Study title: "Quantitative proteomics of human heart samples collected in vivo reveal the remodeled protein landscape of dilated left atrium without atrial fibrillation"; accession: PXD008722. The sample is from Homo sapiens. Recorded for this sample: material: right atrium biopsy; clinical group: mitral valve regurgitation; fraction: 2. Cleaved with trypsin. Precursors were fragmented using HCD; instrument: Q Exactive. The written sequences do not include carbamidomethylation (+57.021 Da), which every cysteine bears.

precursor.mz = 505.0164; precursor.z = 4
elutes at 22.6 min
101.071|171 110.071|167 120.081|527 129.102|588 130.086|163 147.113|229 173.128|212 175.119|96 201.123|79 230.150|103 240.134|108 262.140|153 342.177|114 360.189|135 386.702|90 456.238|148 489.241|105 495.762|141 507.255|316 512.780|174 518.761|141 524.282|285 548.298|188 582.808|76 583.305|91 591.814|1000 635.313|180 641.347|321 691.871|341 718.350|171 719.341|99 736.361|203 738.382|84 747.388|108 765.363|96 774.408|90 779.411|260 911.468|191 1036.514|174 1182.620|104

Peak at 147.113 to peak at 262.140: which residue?
The gap comes to 115.027. The residue that fits is asparagine (N) with deamidation, residue mass 115.027.

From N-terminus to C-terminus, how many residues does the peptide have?
Number of residues: 18.

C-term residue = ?
Residue: lysine (K).

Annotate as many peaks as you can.
147.113: y1+ +K | 262.140: y2+ +N(+0.98) | 774.408: y6+ | 911.468: y7+ +H | 456.238: y7++ | 512.780: y8++ +L | 548.298: y9++ +A | 1182.620: y10+ +S | 591.814: y10++ | 641.347: y11++ +V | 691.871: y12++ +T | 360.189: b4+ | 507.255: b5+ +F | 635.313: b6+ +Q | 736.361: b7+ +T | 129.102: y1-H2O+ | 130.086: y1-NH3+ | 582.808: y10-H2O++ | 583.305: y10-NH3++ | 747.388: y13-NH3++ | 342.177: b4-H2O+ | 489.241: b5-H2O+ | 718.350: b7-H2O+ | 719.341: b7-NH3+ | 173.128: TV-CO internal | 201.123: TV internal | 101.071: immonium Q | 110.071: immonium H | 120.081: immonium F

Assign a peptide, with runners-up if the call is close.
KGSSFQTVSALHRENLN(+0.98)K
Est. probability: 95%

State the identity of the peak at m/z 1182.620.
m/z 1182.620, ion y10+, the last 10 residues (SALHRENLNK), charge 1+.